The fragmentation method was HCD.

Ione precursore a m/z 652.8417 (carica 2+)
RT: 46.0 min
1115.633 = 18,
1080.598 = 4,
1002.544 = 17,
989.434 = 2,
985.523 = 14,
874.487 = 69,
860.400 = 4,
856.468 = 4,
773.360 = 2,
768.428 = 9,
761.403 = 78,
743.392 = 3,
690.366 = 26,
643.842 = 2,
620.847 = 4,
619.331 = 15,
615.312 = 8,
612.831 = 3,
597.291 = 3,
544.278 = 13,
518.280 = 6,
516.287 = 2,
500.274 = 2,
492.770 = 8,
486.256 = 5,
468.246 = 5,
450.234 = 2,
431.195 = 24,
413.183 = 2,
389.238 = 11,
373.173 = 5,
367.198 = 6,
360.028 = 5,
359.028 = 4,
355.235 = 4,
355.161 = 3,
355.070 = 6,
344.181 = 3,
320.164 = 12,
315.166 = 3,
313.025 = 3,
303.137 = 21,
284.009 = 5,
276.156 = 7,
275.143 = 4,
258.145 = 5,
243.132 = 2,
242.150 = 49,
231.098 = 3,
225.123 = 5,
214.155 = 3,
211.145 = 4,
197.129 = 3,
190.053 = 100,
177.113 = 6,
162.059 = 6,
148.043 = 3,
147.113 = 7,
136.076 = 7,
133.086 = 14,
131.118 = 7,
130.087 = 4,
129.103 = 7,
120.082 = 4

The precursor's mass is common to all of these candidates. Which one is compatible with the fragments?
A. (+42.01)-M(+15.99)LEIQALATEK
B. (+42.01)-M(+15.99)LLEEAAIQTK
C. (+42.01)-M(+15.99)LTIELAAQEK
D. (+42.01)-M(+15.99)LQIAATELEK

D
b and y ions matched: 6 for A, 5 for B, 6 for C and 15 for D.

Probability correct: 99%
Peak labels:
190.053: b1
761.403: y7
874.487: y8
242.150: internal LQ
690.366: y6
431.195: b3
303.137: b2
1115.633: y10
1002.544: y9
619.331: y5
985.523: y9-NH3
544.278: b4
389.238: y3
615.312: b5
492.770: y9-H2O++
147.113: y1
276.156: y2
129.103: y1-H2O
162.059: a1
367.198: b3-CH4SO
518.280: y4
225.123: internal EL-H2O
373.173: internal AATE
258.145: y2-H2O
275.143: a2
620.847: p-CH4SO++
355.235: internal LQI
130.087: y1-NH3
856.468: y8-H2O
214.155: internal LQ-CO
743.392: y7-H2O
231.098: internal TE
344.181: internal TEL
500.274: y4-H2O
243.132: internal EL
643.842: p-H2O++
413.183: b3-H2O
516.287: a4